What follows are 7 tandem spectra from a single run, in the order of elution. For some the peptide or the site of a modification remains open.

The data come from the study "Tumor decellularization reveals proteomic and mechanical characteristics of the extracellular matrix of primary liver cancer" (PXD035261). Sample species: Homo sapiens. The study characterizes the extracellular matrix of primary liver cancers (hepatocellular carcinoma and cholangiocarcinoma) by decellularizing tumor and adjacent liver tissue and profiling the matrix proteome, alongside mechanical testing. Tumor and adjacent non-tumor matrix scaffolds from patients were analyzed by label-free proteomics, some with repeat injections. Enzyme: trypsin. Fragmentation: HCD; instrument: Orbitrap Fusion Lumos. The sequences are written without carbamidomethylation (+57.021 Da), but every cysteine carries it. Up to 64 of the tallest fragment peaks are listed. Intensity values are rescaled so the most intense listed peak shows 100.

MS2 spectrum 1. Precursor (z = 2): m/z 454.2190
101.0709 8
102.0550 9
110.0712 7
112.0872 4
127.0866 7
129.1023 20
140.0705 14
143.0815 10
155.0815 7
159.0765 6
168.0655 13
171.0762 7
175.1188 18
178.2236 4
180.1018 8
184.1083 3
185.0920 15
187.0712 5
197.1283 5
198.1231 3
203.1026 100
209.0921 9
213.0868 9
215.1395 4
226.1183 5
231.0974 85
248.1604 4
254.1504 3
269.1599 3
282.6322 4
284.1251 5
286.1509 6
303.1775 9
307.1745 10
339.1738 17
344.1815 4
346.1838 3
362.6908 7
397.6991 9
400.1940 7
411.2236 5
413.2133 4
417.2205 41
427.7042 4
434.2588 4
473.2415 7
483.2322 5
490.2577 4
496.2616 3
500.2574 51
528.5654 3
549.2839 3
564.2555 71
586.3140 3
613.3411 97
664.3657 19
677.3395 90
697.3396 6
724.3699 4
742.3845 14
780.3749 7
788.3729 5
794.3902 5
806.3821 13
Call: TEIM[Oxidation]NQR
Confidence: 0.99
Mods: oxidation on M4
Cleavages seen: 6 of 6
Protein: Hydroxymethylglutaryl-CoA synthase, mitochondrial (HMGCS2, P54868)
Location: 461-467
Identified fragments: 175.12 -> y1 +R, 303.18 -> y2 +Q, 417.22 -> y3 +N, 564.26 -> y4 +M[Oxidation], 282.63 -> y4^2, 677.34 -> y5 +I, 339.17 -> y5^2, 806.38 -> y6 +E, 231.10 -> b2 +TE, 344.18 -> b3 +I, 286.15 -> y2-NH3, 400.19 -> y3-NH3, 500.26 -> y4-CH4SO, 613.34 -> y5-CH4SO, 307.17 -> y5-CH4SO^2, 742.38 -> y6-CH4SO, 788.37 -> y6-H2O, 213.09 -> b2-H2O, 203.10 -> a2, 101.07 -> immonium Q, 102.06 -> immonium E, 112.09 -> immonium R-NH3

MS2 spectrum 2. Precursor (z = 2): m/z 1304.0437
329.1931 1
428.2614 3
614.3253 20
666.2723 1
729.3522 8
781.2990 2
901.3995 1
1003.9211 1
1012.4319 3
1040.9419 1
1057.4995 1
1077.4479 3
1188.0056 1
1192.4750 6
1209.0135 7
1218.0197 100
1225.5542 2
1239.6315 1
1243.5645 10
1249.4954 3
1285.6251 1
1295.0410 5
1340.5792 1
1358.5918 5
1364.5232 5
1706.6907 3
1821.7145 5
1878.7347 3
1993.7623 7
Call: GDP[Oxidation]GPSGP[Oxidation]P[Oxidation]GPP[Oxidation]GDDGERGDDGEVGPR
Confidence: 0.15
Runners-up: GDP[Oxidation]GPSGPP[Oxidation]GP[Oxidation]P[Oxidation]GDDGERGDDGEVGPR, probability 0.15
Identified fragments for the first candidate: 329.19 -> y3 +GPR, 428.26 -> y4 +V, 614.33 -> y6 +GE, 729.35 -> y7 +D, 901.40 -> y9 +GD, 1057.50 -> y10 +R, 1243.56 -> y12 +GE, 1358.59 -> y13 +D, 1012.43 -> y20^2, 1040.94 -> y21^2 +G, 1218.02 -> y25^2, 1077.45 -> b12, 1249.50 -> b14 +GD, 1364.52 -> b15 +D, 1706.69 -> b18 +GER, 1878.73 -> b20 +GD, 1993.76 -> b21 +D, 1225.55 -> y12-H2O, 1340.58 -> y13-H2O, 1003.92 -> y20-NH3^2, 1209.01 -> y25-H2O^2, 1295.04 -> prec-H2O^2

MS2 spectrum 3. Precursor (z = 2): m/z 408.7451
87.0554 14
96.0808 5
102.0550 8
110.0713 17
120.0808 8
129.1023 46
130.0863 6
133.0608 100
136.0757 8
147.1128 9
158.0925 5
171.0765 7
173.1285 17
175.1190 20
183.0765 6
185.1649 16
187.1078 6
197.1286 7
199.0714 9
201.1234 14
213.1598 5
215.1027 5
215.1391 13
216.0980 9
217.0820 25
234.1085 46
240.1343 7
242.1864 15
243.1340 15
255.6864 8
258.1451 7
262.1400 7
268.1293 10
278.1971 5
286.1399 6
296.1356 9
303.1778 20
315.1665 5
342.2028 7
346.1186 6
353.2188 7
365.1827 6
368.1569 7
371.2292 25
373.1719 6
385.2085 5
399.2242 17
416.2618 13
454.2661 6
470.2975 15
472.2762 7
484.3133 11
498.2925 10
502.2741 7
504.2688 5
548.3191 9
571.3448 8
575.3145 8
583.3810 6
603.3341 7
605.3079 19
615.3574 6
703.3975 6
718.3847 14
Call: LKEIVTN
Confidence: 0.99
Mods: none
Cleavages seen: 6 of 6
Protein: ATP synthase F(1) complex subunit alpha, mitochondrial (ATP5F1A, P25705)
Location: 540-546
Identified fragments: 133.06 -> y1 +N, 234.11 -> y2 +T, 703.40 -> y6, 242.19 -> b2 +LK, 371.23 -> b3 +E, 484.31 -> b4 +I, 583.38 -> b5 +V, 216.10 -> y2-H2O, 217.08 -> y2-NH3, 315.17 -> y3-H2O, 353.22 -> b3-H2O, 342.20 -> int(EIV), 470.30 -> int(KEIV), 87.06 -> immonium N, 102.06 -> immonium E

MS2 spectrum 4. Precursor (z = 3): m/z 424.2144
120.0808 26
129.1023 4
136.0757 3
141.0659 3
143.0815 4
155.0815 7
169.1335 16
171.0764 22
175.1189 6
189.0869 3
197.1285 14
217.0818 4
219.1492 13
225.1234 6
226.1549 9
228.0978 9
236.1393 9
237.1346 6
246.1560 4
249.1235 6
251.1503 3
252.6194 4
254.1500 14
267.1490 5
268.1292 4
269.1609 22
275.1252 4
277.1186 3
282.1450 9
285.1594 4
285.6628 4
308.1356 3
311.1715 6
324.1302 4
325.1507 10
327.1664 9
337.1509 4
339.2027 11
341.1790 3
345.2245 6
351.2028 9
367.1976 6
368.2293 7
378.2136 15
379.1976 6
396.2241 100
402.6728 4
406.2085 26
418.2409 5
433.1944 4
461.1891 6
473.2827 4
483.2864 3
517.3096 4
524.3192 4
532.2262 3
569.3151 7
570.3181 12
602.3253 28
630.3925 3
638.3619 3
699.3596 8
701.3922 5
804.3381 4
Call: ADHHATNGVVHL
Confidence: 0.90
Mods: none
Cleavages seen: 8 of 11
Protein: Transforming growth factor-beta-induced protein ig-h3 (TGFBI, Q15582)
Location: 220-231
Identified fragments: 269.16 -> y2 +HL, 368.23 -> y3 +V, 524.32 -> y5 +GV, 638.36 -> y6 +N, 324.13 -> b3 +ADH, 461.19 -> b4 +H, 532.23 -> b5 +A, 804.34 -> b8 +TNG, 402.67 -> b8^2, 251.15 -> y2-H2O, 311.17 -> y6-NH3^2, 308.14 -> b6-H2O^2, 433.19 -> a4

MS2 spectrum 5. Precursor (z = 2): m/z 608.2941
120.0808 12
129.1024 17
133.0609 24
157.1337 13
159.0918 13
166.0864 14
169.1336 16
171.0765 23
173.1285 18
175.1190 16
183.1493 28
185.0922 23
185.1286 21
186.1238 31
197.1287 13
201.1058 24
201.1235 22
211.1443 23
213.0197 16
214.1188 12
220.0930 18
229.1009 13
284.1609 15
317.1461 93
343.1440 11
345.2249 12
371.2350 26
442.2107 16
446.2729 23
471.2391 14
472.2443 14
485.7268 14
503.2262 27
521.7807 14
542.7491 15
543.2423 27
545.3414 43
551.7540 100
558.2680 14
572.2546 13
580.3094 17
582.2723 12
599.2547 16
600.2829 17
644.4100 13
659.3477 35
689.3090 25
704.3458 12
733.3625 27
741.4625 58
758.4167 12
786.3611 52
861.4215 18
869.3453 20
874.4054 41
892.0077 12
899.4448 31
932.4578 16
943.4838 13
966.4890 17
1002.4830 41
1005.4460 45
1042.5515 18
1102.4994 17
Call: LPMNKEWPSN
Confidence: 0.99
Mods: none
Cleavages seen: 7 of 9
Protein: Carbamoyl-phosphate synthase [ammonia], mitochondrial (CPS1, P31327)
Location: 827-836
Identified fragments: 133.06 -> y1 +N, 220.09 -> y2 +S, 317.15 -> y3 +P, 503.23 -> y4 +W, 874.41 -> y7 +NKE, 1005.45 -> y8 +M, 1102.50 -> y9 +P, 551.75 -> y9^2, 211.14 -> b2 +LP, 899.44 -> b7, 542.75 -> y9-H2O^2, 543.24 -> y9-NH3^2, 183.15 -> a2, 343.14 -> int(PMN), 471.24 -> int(PMNK), 558.27 -> int(NKEW), 600.28 -> int(PMNKE), 786.36 -> int(PMNKEW), 159.09 -> immonium W

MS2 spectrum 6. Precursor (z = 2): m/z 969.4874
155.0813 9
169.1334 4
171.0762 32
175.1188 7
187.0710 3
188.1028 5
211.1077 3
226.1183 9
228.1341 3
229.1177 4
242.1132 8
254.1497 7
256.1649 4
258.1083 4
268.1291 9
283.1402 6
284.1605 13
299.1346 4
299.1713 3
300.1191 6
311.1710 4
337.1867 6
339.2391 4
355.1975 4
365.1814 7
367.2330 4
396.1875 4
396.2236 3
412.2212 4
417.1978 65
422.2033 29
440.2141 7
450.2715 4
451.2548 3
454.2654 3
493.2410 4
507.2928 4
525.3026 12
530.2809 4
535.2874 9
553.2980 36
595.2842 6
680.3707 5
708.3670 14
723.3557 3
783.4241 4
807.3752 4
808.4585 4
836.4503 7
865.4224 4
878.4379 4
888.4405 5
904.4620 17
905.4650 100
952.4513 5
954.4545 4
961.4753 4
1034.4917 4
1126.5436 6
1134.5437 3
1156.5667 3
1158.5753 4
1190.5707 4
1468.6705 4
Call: AVPKEDIYSGGGGGGSRSSR at M+1
Confidence: 0.60
Identified fragments: 175.12 -> y1 +R, 525.30 -> b5, 507.29 -> b5-H2O, 1156.57 -> b12-H2O

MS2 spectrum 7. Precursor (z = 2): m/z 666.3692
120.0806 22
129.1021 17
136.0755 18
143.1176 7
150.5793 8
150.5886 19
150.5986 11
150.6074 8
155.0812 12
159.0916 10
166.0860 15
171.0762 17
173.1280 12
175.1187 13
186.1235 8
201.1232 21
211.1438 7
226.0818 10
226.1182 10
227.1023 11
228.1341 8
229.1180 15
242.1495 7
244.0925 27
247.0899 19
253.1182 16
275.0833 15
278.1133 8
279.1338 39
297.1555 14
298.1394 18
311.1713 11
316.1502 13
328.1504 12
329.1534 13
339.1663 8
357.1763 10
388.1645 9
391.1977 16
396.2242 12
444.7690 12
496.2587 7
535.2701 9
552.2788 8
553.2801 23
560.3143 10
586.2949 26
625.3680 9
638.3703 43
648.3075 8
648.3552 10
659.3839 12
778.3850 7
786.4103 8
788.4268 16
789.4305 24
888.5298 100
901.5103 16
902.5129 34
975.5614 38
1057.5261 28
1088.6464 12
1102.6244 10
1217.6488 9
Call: ENLSPGSVIIFR
Confidence: 0.75
Identified fragments: 175.12 -> y1 +R, 888.53 -> y8, 444.77 -> y8^2, 975.56 -> y9 +S, 1088.65 -> y10 +L, 244.09 -> b2 +EN, 357.18 -> b3 +L, 226.08 -> b2-H2O, 339.17 -> b3-H2O, 120.08 -> immonium F